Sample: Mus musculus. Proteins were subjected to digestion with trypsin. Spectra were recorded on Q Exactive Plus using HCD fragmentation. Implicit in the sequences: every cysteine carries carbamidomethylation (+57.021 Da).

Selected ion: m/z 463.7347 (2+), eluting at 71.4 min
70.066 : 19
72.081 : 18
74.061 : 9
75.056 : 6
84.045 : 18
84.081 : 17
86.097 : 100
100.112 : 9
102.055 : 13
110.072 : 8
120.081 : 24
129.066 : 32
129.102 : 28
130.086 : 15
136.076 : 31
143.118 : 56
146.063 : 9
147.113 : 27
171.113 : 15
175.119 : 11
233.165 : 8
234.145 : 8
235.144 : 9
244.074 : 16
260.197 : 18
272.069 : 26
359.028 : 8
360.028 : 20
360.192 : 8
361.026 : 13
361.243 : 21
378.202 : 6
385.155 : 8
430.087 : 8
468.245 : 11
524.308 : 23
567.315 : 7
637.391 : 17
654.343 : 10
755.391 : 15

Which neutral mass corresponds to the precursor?
Computed: 925.455 Da. Method: (m/z − 1.00728) × 2.

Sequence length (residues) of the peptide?
The peptide is 7 residues long.

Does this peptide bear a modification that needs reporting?
No modification to report.

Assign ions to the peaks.
147.113 = y1, 260.197 = y2, 361.243 = y3, 524.308 = y4, 637.391 = y5, 129.102 = y1-H2O, 130.086 = y1-NH3, 272.069 = b2-H2O, 385.155 = b3-H2O, 102.055 = a1, 360.192 = internal-LYT-H2O, 378.202 = internal-LYT, 74.061 = imm(T), 84.045 = imm(E-H2O), 84.081 = imm(K-NH3), 86.097 = imm(L/I), 136.076 = imm(Y)

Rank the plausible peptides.
* ECLYTLK [0.99]

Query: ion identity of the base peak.
For m/z 86.097, the assignment is imm(L/I): the immonium ion of leucine or isoleucine.